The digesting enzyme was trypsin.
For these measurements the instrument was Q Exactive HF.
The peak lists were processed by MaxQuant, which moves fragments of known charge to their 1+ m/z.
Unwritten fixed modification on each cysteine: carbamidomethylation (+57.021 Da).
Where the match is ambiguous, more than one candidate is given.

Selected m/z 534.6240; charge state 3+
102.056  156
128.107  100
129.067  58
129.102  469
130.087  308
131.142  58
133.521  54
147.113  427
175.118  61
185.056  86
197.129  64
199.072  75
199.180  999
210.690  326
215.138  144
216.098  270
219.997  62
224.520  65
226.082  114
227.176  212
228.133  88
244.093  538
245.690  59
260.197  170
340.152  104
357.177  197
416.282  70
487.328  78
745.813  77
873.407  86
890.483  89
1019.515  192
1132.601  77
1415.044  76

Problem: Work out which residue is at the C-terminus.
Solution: K (lysine).

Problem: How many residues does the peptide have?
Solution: Length: 14 residues.

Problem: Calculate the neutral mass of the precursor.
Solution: Applying (m/z − 1.00728) × 3 yields 1600.850 Da.

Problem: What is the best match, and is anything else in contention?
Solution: LLNEIECDKAGVIK
Posterior probability: 0.99

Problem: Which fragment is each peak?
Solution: 147.113 [y1], 260.197 [y2], 416.282 [y4], 487.328 [y5], 890.483 [y8], 1019.515 [y9], 1132.601 [y10], 227.176 [b2], 129.102 [y1-H2O], 130.087 [y1-NH3], 199.180 [a2], 129.067 [int. AG], 216.098 [int. NE-CO], 226.082 [int. NE-H2O], 228.133 [int. LN], 244.093 [int. NE], 357.177 [int. LNE], 102.056 [immonium E]

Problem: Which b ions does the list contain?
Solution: b2.

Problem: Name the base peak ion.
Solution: That's a2 at m/z 199.180, in other words the first 2 residues (LL), charge 1+, minus CO.

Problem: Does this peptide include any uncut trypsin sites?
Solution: The sequence shows 1: after K9.

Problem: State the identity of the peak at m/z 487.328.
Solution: m/z: 487.328 | Ion: y5 | Description: the last 5 residues (AGVIK), charge 1+